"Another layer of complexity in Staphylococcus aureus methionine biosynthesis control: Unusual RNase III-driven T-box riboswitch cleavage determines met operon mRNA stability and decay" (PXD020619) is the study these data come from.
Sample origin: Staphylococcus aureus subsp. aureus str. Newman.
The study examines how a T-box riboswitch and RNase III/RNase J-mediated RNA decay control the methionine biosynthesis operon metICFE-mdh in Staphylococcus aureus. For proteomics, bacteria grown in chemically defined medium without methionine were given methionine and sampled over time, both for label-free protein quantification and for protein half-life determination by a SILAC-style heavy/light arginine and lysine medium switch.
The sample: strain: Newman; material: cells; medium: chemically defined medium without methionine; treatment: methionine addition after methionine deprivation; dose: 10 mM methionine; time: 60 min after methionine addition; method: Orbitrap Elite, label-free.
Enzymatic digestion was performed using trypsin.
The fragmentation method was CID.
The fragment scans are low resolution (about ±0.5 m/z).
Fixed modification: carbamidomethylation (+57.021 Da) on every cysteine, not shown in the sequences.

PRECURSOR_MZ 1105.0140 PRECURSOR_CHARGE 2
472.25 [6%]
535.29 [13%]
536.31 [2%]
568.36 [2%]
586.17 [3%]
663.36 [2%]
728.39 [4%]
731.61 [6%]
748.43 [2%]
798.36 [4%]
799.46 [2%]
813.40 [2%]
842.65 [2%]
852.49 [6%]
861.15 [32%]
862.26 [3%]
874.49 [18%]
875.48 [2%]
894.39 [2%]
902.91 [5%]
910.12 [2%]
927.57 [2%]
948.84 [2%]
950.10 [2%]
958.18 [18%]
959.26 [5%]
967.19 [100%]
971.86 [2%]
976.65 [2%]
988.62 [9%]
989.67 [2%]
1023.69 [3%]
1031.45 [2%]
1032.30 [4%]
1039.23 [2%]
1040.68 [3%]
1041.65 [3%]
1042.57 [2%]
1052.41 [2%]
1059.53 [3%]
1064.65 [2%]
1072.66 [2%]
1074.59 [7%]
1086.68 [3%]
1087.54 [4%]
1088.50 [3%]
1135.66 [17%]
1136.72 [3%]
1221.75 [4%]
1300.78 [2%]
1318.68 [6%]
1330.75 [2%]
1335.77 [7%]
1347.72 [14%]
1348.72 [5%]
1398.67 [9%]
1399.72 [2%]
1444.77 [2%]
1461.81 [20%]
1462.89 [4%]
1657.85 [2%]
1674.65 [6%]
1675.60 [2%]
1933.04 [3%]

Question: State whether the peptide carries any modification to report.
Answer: No, nothing to report.

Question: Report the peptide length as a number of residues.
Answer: Number of residues: 19.

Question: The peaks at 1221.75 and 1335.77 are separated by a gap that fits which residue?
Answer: The residue matching the gap of 114.02 is asparagine (N), residue mass 114.04.

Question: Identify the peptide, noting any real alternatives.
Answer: YLPDGSDNPDFNPNKPQYK, 99%

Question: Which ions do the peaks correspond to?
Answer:
535.29,y4
663.36,y5
874.49,y7
988.62,y8
1135.66,y9
1347.72,y11
1461.81,y12
731.61,y12++
861.15,y15++
1933.04,y17
967.19,y17++
748.43,b7
1074.59,b10
1221.75,b11
1335.77,b12
1674.65,b15
1330.75,y11-NH3
1444.77,y12-NH3
958.18,y17-H2O++
1318.68,b12-NH3
1657.85,b15-NH3
536.31,y4 iso1
875.48,y7 iso1
989.67,y8 iso1
1136.72,y9 iso1
1348.72,y11 iso1
1462.89,y12 iso1
1675.60,b15 iso1

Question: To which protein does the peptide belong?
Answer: 3-isopropylmalate dehydratase small subunit (leuD, A6QIQ6), residues 51 to 69.